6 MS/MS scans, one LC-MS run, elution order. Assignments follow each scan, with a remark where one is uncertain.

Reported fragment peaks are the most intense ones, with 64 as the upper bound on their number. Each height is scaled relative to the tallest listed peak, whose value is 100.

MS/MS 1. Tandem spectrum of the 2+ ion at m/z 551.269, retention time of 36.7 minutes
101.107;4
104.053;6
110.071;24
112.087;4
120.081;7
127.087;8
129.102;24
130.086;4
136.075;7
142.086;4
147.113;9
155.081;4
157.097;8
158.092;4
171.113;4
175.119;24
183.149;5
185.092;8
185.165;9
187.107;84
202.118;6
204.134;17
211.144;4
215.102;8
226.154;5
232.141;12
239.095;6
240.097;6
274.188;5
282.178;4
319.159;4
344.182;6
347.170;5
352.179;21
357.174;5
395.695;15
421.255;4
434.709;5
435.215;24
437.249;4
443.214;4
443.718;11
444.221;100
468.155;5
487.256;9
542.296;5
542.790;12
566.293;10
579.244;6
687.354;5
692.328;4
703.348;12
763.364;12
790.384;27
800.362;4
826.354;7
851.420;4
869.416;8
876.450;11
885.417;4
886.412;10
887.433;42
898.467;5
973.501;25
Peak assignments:
175.12 y1
274.19 y2
421.26 y3
703.35 y5
352.18 y5(2+)
790.38 y6
395.70 y6(2+)
887.43 y7
444.22 y7(2+)
215.10 b2
158.09 y1-NH3
435.22 y7-H2O(2+)
187.11 a2
157.10 int. PS-CO
185.09 int. PS
110.07 Imm-H
112.09 Imm-R-NH3
120.08 Imm-F
Candidates, best first:
* DVPSH[+15.9949]EFVR | 0.40
* something unlisted | 0.60

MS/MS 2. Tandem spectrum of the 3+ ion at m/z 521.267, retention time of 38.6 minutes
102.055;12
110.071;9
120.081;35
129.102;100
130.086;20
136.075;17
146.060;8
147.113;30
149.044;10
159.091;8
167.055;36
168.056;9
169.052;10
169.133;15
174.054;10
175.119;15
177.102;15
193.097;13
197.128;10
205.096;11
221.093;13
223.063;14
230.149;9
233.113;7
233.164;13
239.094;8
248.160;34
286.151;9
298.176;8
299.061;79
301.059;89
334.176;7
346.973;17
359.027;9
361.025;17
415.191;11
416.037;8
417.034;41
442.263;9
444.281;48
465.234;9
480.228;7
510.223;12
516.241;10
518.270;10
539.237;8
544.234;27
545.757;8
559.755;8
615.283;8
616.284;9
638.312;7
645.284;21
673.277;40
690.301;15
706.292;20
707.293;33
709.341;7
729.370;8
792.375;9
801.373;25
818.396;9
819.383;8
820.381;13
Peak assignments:
147.11 y1
248.16 y2
444.28 y4
286.15 b2
415.19 b3
544.23 b4
673.28 b5
801.37 b6
510.22 b7(2+)
559.76 b8(2+)
129.10 y1-H2O
130.09 y1-NH3
230.15 y2-H2O
516.24 a4
645.28 a5
298.18 int. PVT
102.06 Imm-E
159.09 Imm-W
Candidates, best first:
* REEEEKW[+31.9898]VPVTK | 0.90
Elemental formula: C68H108N18O24

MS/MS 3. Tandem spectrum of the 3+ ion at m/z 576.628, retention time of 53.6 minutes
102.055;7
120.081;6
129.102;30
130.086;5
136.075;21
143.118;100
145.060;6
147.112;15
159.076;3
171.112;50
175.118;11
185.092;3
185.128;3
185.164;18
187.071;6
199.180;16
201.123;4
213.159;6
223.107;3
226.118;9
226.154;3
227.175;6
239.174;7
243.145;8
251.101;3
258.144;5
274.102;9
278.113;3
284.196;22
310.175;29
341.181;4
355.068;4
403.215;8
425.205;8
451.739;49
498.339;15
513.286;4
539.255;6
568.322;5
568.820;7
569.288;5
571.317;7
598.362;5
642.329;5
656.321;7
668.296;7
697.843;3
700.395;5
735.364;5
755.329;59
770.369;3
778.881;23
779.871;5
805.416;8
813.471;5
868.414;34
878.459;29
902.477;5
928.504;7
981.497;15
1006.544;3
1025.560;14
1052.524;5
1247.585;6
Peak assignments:
147.11 y1
310.18 y2
425.21 y3
878.46 y8
642.33 y11(2+)
735.36 y13(2+)
778.88 y14(2+)
171.11 b2
258.14 b3
129.10 y1-H2O
130.09 y1-NH3
697.84 y12-H2O(2+)
770.37 y14-NH3(2+)
143.12 a2
274.10 int. SGE
341.18 int. PSGV
569.29 int. PSGVID
102.06 Imm-E
136.08 Imm-Y
Candidates, best first:
* GISGEYNKPSGVIDYK as its M+1 isotope | 0.99
Elemental formula: C77H119N19O26

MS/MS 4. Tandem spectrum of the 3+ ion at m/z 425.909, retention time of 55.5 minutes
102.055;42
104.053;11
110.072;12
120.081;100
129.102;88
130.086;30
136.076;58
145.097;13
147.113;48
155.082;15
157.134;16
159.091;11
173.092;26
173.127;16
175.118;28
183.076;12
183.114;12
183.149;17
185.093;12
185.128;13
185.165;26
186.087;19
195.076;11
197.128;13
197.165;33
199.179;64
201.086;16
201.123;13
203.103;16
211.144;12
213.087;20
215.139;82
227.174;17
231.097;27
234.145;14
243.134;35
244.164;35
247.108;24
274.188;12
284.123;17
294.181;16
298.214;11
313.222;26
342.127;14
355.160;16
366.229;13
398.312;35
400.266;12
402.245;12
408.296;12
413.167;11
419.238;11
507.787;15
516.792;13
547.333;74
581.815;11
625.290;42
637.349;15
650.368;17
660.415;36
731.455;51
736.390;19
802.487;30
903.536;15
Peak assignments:
147.11 y1
244.16 y2
400.27 y3
547.33 y4
660.42 y5
731.46 y6
366.23 y6(2+)
802.49 y7
903.54 y8
516.79 y9(2+)
243.13 b2
129.10 y1-H2O
130.09 y1-NH3
507.79 y9-H2O(2+)
215.14 a2
102.06 Imm-E
120.08 Imm-F
Candidates, best first:
* LEETAALFRPK as its M+1 isotope | 0.99
Elemental formula: C58H95N15O17 | Organism: Marchantia polymorpha

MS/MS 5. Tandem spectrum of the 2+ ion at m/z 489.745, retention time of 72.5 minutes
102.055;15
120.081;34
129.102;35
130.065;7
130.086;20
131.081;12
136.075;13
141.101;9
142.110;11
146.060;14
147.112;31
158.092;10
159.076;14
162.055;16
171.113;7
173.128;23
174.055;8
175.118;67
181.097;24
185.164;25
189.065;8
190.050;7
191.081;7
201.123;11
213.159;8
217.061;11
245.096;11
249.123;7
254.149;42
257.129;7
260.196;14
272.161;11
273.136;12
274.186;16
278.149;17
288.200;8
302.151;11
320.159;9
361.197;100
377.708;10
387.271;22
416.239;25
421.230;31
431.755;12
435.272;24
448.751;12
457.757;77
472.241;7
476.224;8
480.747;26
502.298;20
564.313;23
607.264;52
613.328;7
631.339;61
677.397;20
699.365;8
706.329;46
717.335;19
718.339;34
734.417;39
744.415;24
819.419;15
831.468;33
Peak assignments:
175.12 y1
361.20 y2
476.22 y3
607.26 y4
706.33 y5
819.42 y6
159.08 b2
272.16 b3
158.09 y1-NH3
254.15 b3-H2O
131.08 a2
Candidates, best first:
* ASLVMDWR as its M+1 isotope | 0.90
Elemental formula: C43H68N12O12S

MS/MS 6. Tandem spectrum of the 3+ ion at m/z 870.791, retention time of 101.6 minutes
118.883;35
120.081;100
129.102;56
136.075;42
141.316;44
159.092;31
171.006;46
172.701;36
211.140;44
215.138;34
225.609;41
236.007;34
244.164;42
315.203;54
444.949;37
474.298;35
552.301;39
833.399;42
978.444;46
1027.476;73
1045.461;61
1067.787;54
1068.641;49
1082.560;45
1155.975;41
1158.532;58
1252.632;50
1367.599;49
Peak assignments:
244.16 y2
315.20 y3
1045.46 y9
1158.53 y10
129.10 y1-H2O
1027.48 y9-H2O
Candidates, best first:
* LNLHGIVSVESSTLIEEEEVDAPK as its M+2 isotope | 0.60
* something unlisted | 0.40

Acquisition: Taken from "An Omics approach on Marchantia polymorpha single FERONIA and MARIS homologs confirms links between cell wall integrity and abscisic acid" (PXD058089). Sample source (organism): Marchantia polymorpha. Sample conditions: run type: fraction series; material: thallus with rhizoids; pooled conditions: Tak-1, Tak-2, Mpfer-1, Mpmri-1; extract: strong cation exchange fractionation; fraction: SCX fraction 8. Protease for the digest: trypsin. Acquisition: HCD on Q Exactive Plus.